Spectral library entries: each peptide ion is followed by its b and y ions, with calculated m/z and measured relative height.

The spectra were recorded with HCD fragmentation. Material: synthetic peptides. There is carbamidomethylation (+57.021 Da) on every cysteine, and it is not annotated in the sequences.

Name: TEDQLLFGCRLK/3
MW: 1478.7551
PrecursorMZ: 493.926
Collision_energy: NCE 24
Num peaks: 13
147.113 29 y1
231.098 206 b2
317.179 14 y5²⁺
346.124 17 b3
390.713 26 y6²⁺
447.255 47 y7²⁺
503.797 44 y8²⁺
567.826 83 y9²⁺
587.267 26 b5
625.340 999 y10²⁺
633.350 54 y5
689.861 264 y11²⁺
780.419 54 y6

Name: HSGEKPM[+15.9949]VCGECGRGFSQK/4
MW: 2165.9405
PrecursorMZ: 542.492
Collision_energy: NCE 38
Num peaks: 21
147.113 854 y1
225.098 999 b2
318.659 153 b6²⁺
362.203 124 y3
411.162 154 b4
441.711 153 b8²⁺
470.227 233 y8²⁺
539.257 322 b5
550.237 158 b10²⁺
563.259 150 y10²⁺
566.293 142 y5
602.589 209 b16³⁺
631.599 239 b17³⁺
643.274 453 y11²⁺
648.290 130 y17³⁺
674.286 175 b18³⁺
677.301 349 y18³⁺
692.808 356 y12²⁺
783.345 550 b7
814.853 302 y14²⁺
1125.511 157 y10

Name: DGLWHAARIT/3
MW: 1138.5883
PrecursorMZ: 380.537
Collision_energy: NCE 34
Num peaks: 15
120.066 51 y1
173.056 61 b2
233.150 12 y2
266.166 5 y5²⁺
286.140 4 b3
305.143 2 b5²⁺
334.696 999 y6²⁺
389.251 39 y3
427.735 354 y7²⁺
460.288 190 y4
484.277 22 y8²⁺
512.788 48 y9²⁺
531.325 667 y5
668.384 245 y6
854.463 25 y7

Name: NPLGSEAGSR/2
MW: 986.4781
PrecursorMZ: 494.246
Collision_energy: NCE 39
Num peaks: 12
175.119 188 y1
212.103 110 b2
262.151 47 y2
319.172 103 y3
325.187 116 b3
390.210 270 y4
437.225 50 y9²⁺
519.252 135 y5
606.284 146 y6
663.306 999 y7
776.390 299 y8
873.442 17 y9

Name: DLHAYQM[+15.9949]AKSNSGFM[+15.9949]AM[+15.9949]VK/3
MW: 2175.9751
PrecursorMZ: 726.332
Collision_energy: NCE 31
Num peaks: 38
147.113 263 y1
219.111 40 b4²⁺
229.118 40 b2
246.181 120 y2
364.672 74 b6²⁺
366.177 999 b3
393.217 95 y3
437.214 469 b4
438.189 101 b7²⁺
464.254 89 y4
473.708 34 b8²⁺
600.278 163 b5
611.289 87 y5
616.294 87 y11²⁺
638.293 124 b11²⁺
651.813 72 y12²⁺
681.809 44 b12²⁺
710.320 77 b13²⁺
725.330 149 y13²⁺
728.336 206 b6
758.358 64 y6
783.854 105 b14²⁺
789.360 82 y14²⁺
815.379 202 y7
857.372 50 b15²⁺
870.891 223 y15²⁺
875.372 188 b7
892.890 55 b16²⁺
902.411 222 y8
906.410 429 y16²⁺
946.409 217 b8
966.408 31 b17²⁺
974.939 100 y17²⁺
1016.454 141 y9
1074.504 61 b9
1103.486 285 y10
1231.581 39 y11
1302.618 29 y12

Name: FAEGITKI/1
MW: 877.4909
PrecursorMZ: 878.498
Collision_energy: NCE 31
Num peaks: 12
219.113 505 b2
260.197 419 y2
348.155 180 b3
361.245 720 y3
405.177 999 b4
474.329 92 y4
518.261 306 b5
531.350 360 y5
619.309 302 b6
660.393 242 y6
731.430 66 y7
747.404 136 b7

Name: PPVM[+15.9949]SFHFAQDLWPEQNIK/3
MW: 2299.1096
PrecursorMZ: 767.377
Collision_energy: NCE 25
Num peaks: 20
147.113 31 y1
260.197 26 y2
364.701 49 y6²⁺
406.692 77 b7²⁺
480.226 149 b8²⁺
515.744 281 b9²⁺
579.774 287 b10²⁺
631.341 38 y5
637.287 911 b11²⁺
693.829 710 b12²⁺
728.394 999 y6
786.869 462 b13²⁺
812.376 110 b7
914.473 342 y7
1020.967 44 b17²⁺
1027.557 122 y8
1077.509 40 b18²⁺
1142.584 124 y9
1270.643 52 y10
1341.680 46 y11

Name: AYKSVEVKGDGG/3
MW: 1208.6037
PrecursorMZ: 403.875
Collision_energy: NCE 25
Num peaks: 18
133.061 222 y2
235.108 164 b2
305.109 159 y4
339.676 59 b6²⁺
363.203 65 b3
433.204 490 y5
450.235 135 b4
488.259 910 y10²⁺
532.273 999 y6
539.282 280 b10²⁺
549.303 227 b5
567.793 196 b11²⁺
569.791 773 y11²⁺
661.315 409 y7
678.346 269 b6
760.384 95 y8
777.414 129 b7
847.416 460 y9